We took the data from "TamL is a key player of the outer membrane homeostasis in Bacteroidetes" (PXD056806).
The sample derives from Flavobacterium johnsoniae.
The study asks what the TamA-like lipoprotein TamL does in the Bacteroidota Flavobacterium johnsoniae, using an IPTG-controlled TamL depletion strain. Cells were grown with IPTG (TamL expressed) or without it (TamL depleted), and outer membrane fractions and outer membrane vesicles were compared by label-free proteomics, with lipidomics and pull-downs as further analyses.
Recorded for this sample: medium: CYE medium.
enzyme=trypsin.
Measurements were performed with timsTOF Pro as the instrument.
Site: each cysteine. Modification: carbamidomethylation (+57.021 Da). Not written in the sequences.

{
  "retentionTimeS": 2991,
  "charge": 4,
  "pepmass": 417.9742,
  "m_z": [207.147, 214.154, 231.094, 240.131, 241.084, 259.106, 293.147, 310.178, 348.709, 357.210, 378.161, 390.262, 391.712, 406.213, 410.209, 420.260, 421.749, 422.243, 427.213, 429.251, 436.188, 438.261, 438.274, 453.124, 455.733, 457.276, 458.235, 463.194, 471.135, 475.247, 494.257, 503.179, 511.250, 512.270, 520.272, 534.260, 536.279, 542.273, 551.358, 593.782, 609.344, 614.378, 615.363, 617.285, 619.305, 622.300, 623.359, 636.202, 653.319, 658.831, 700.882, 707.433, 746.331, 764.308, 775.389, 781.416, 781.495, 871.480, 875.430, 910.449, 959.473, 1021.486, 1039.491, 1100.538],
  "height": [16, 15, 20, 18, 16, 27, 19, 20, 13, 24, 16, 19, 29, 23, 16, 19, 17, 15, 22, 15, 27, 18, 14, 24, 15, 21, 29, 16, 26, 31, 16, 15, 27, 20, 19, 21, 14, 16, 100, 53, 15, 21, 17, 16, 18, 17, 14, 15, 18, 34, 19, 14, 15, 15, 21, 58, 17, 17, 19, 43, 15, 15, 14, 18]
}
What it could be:
#1 QILKFEEDDLKYK (confidence 99%)
Molecular formula: C77H121N17O24
Precursor mass error: -5.6 ppm
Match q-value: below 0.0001
Taxon: Flavobacterium johnsoniae
Fragment annotation:
| m/z | ion |
|---|---|
| 214.154 | a2 |
| 293.147 | y2-NH3 |
| 310.178 | y2 |
| 420.260 | y3-H2O |
| 438.274 | y3 |
| 455.733 | y7^2+ |
| 511.250 | y8-H2O^2+ |
| 534.260 | int(KFEE) |
| 551.358 | y4 |
| 593.782 | y9^2+ |
| 781.416 | y6 |
| 910.449 | y7 |
| 1021.486 | y8-H2O |
| 1039.491 | y8 |
| 1100.538 | b9-H2O |